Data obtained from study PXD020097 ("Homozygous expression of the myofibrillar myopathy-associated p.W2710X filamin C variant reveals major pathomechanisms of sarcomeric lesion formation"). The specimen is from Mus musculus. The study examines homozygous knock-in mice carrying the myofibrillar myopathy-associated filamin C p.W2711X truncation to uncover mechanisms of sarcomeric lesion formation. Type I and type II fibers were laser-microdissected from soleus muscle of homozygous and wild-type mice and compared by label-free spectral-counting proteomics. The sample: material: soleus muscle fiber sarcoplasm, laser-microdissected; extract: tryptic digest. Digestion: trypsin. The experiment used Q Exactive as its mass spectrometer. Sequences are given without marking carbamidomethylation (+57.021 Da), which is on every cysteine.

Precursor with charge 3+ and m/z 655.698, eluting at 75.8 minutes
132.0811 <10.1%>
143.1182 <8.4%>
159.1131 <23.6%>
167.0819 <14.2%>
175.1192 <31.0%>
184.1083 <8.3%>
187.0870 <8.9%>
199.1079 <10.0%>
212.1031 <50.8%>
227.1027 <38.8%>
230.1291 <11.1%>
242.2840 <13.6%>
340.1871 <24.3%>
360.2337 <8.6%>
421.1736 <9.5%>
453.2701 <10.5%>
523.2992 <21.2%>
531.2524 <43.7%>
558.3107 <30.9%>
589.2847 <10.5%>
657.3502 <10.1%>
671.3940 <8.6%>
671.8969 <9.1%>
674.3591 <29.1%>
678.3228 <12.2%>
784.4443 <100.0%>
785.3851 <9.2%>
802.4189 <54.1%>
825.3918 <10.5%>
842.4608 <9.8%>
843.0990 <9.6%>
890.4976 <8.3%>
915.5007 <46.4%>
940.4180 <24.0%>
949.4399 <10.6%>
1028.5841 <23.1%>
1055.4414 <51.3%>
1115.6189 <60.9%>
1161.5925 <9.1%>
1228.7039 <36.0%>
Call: VSPNPELLSLLQNAEGKR (very high)
Molecular formula: C85H145N25O28
Monoisotopic mass: 1964.0691 Da
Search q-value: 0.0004
From protein: Synaptopodin-2 (Synpo2, Q91YE8)
Observed mass: 1964.072 Da
Marked peaks: y(1)+ 175.1192; y(3)+ 360.2337; y(6)+ 674.3591; y(7)+ 802.4189; y(8)+ 915.5007; y(9)+ 1028.5841; y(10)+ 1115.6189; y(10)++ 558.3107; y(11)+ 1228.7039; y(12)++ 671.3940; y(14)++ 784.4443; y(7)-NH3+ 785.3851; a(2)+ 159.1131; PN-CO internal 184.1083; PE-CO internal 199.1079; PN internal 212.1031; PE internal 227.1027; PEL internal 340.1871; PELL internal 453.2701; y(12)++ M+1 671.8969